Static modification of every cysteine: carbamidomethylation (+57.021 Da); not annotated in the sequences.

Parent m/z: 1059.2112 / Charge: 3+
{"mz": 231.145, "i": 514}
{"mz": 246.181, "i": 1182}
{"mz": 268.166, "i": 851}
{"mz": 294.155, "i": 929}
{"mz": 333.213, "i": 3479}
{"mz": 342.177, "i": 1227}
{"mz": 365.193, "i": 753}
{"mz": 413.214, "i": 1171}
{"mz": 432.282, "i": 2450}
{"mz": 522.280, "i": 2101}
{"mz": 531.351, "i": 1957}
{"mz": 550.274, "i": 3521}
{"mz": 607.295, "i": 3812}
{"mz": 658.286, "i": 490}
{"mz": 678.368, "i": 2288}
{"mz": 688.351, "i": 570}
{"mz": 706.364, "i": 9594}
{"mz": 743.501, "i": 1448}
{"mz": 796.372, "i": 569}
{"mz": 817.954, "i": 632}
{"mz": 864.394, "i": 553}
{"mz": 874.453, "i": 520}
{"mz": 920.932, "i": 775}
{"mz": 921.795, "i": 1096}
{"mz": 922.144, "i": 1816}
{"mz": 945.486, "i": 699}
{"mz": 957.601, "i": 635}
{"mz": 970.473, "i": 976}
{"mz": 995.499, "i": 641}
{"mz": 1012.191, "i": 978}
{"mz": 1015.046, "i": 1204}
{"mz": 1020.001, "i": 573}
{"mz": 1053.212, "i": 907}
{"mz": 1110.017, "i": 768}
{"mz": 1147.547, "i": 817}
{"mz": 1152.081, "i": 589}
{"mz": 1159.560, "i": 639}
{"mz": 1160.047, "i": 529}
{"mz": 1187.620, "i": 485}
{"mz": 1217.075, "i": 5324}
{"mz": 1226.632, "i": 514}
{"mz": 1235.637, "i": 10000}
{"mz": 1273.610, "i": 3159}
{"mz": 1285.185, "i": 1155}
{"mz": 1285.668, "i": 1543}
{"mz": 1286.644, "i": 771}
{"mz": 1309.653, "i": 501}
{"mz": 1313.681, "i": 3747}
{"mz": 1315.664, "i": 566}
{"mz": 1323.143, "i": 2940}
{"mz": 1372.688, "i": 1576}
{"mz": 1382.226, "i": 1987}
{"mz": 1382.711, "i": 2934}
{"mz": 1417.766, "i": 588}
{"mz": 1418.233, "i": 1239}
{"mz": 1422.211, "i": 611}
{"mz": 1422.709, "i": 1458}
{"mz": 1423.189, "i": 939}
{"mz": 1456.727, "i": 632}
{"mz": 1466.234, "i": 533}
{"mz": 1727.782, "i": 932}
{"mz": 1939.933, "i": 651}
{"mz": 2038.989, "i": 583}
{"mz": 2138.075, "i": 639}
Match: AAAQAHGVPAASDSVEELAGRDDVDLVVVSVK, probability 0.99
Modified residues: none | Molecular formula: C135H223N39O49 | Precursor mass error: -1.2 ppm | Matched intensity: 74% | Cleavages seen: 17 of 31 | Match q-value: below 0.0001 | From protein: Oxidoreductase (FRAAL3015, Q0RLE5) | Residues: 62-93 | Protein's organism: Frankia alni | Order not shown by the fragments: A1-Q4, P9-A10, S12-D13, S14-E17, L18-D23, V31-K32
Fragment ions:
mz,ion
246.181,y2
268.166,VPA internal
294.155,HGV internal
333.213,y3
342.177,b4
365.193,AHGV internal
413.214,b5
432.282,y4
522.280,a6
531.351,y5
550.274,b6
607.295,b7
678.368,a8
688.351,b8-H2O
706.364,b8
743.501,y7
796.372,b17^2+
874.453,b10
945.486,b11
957.601,y9
1015.046,y19^2+
1053.212,precursor-H2O^3+
1110.017,b23^2+
1147.547,b13
1159.560,b24^2+
1217.075,b25^2+
1226.632,y24-H2O^2+
1235.637,y24^2+
1273.610,b26^2+
1313.681,y26^2+
1323.143,b27^2+
1372.688,b28^2+
1422.211,b29^2+
1422.709,b29^2+ isotope
1456.727,b30-H2O^2+

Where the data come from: Sample from Frankia alni ACN14a. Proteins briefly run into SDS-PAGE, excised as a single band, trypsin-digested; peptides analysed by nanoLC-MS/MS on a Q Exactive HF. Conditions of this sample: strain: ACN14a. The proteins underwent trypsin digestion.